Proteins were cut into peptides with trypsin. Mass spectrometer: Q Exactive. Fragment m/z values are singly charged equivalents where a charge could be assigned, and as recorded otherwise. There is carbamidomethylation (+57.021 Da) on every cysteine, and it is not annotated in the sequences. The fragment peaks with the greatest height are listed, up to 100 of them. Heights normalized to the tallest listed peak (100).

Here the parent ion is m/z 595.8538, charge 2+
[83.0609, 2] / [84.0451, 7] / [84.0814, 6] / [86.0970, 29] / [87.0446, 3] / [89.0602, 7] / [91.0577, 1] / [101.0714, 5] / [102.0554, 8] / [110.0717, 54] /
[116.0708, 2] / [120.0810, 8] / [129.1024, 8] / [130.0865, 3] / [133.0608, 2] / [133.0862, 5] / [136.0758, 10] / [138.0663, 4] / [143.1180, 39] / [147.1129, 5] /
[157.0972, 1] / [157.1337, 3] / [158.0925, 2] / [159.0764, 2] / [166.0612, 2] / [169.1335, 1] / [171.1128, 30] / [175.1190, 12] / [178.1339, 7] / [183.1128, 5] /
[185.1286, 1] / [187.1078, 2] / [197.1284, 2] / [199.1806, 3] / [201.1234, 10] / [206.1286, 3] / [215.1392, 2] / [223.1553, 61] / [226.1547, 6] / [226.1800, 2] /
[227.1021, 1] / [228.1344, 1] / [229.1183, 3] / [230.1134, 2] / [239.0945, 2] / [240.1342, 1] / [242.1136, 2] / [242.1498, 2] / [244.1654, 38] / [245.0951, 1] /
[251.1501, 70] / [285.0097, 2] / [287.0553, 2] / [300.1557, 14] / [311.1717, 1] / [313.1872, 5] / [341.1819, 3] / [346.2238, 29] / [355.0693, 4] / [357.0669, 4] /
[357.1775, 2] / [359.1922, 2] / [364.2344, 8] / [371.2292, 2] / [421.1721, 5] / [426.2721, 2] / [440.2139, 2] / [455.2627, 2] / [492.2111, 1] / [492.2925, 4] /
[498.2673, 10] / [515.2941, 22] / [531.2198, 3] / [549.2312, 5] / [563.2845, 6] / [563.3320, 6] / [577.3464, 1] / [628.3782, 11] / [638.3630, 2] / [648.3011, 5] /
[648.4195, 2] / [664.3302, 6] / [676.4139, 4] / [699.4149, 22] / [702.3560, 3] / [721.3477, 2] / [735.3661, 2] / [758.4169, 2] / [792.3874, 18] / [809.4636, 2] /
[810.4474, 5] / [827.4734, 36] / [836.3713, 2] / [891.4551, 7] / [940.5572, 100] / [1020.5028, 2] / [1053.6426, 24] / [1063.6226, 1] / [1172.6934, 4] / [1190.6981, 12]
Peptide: HLLQALPGSVR 99%
Formula: C53H91N17O14
Theoretical neutral mass: 1189.6931 Da
Bonds covered: 7 of 10
Order not shown by the fragments: P7-V10
Identified fragments: imm(Q-NH3) = 84.0451 | imm(L/I) = 86.0970 | imm(Q) = 101.0714 | imm(H) = 110.0717 | internal-AL-CO = 157.1337 | y1-NH3 = 158.0925 | y1 = 175.1190 | internal-AL = 185.1286 | internal-SV = 187.1078 | a2 = 223.1553 | internal-PGS = 242.1136 | internal-LQ = 242.1498 | b2 = 251.1501 | internal-LQA = 313.1872 | internal-PGSV = 341.1819 | b3-H2O = 346.2238 | b3 = 364.2344 | internal-LLQA = 426.2721 | b4 = 492.2925 | y5-NH3 = 498.2673 | y5 = 515.2941 | b5 = 563.3320 | y6 = 628.3782 | a6 = 648.4195 | b6 = 676.4139 | y7 = 699.4149 | y8-H2O = 809.4636 | y8-NH3 = 810.4474 | y8 = 827.4734 | y9 = 940.5572 | y10 = 1053.6426 | parent = 1190.6981